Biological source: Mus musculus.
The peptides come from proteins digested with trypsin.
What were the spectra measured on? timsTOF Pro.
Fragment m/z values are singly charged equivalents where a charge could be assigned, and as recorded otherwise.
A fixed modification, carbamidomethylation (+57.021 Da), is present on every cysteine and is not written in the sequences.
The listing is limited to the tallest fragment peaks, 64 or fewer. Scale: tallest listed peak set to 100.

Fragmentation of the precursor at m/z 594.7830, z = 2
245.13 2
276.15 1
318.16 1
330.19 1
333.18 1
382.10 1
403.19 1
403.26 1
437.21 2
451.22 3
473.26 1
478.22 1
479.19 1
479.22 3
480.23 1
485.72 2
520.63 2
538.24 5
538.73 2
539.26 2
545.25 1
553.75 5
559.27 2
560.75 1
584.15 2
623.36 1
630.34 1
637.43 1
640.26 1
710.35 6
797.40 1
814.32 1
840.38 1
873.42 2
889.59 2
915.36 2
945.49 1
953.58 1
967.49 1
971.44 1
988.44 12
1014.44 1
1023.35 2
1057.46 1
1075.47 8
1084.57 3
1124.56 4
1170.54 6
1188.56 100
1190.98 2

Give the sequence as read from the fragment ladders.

Since the precursor at m/z 594.7830 has charge 2+, its neutral mass is 1187.551 Da.

y-ion series, C-terminus onward, starting at 19.018 (water plus a proton):
y 710.35: +691.33 = a gap, left open
y 873.42: +163.07 = Y
y 988.44: +115.02 = D
y 1075.47: +87.03 = S
Intact peptide (MH+) less the final y ion: 113.09 = L/I

The b ladder begins at 1.007 (a proton) and is read from the N-terminus:
b 479.22: +478.21 = a gap, left open
b 840.38: +361.16 = a gap, left open
b 1014.44: +174.06 = perhaps S + S
What remains between the final b ion and the whole peptide (MH+, less water)? 156.11 = R

That gives LSDY<gap 361.16><gap 174.06>R; these steps do not settle the rest. Leu and Ile weigh the same, so both are written L.

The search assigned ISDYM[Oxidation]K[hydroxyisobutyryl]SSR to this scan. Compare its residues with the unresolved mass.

The gap of 361.16 is M[Oxidation]K[hydroxyisobutyryl], calculated 361.167.
The gap of 174.06 is SS, calculated 174.064.
Its calculated mass is 1187.549 Da, and the precursor gives 1187.551.

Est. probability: 0.90
Assignments:
mz,ion
1188.56,p+
988.44,y7+
1075.47,y8+
710.35,y5+
538.24,y8++
479.22,b4+
873.42,y6+
485.72,y7-H2O++
245.13,y2-NH3+
437.21,y6++
1057.46,y8-H2O+
1014.44,b8+
840.38,b6+